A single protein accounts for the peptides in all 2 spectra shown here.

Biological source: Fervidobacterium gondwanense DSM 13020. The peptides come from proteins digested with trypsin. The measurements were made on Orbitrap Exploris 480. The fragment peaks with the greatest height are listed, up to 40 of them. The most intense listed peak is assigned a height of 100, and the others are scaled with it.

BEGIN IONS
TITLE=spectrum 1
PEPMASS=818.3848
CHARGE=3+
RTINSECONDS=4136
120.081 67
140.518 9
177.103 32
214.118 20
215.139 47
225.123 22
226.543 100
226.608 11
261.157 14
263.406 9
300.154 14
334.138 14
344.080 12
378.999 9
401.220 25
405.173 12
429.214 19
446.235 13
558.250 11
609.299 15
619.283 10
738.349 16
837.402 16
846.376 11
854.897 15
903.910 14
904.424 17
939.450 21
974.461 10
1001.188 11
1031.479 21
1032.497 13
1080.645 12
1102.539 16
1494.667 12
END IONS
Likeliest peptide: ELGFEAVNVDNYAGHVEYGQGGK
P(correct): 0.99
Explained peaks: imm F 120.08, int. VN 214.12, a2 215.14, b2-H2O 225.12, y3 261.16, b3 300.15, int. GFE 334.14, int. GFEA 405.17, b4-H2O 429.21, y5 446.24, b5-H2O 558.25, y6 609.30, y7 738.35, y8 837.40, y17^2 903.91, y18^2 939.45, y9 974.46, y10 1031.48, y11 1102.54, y14 1494.67

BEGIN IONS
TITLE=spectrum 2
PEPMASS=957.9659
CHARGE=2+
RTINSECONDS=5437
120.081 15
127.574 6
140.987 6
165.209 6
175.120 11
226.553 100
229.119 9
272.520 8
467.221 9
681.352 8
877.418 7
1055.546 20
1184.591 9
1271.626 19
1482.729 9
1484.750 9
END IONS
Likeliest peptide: IDFGPNSEVFQTLYER
P(correct): 0.99
Explained peaks: imm F 120.08, y1 175.12, b2 229.12, y3 467.22, y5 681.35, y8 1055.55, y9 1184.59, y10 1271.63, y12 1482.73

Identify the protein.
Succinyl-diaminopimelate desuccinylase (SAMN02745226_01024, A0A1M7SL52).

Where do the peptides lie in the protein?
ELGFEAVNVDNYAGHVEYGQGGK (58-80), IDFGPNSEVFQTLYER (288-303).

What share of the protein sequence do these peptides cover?
The coverage comes to 39 of 463 residues, or 8%.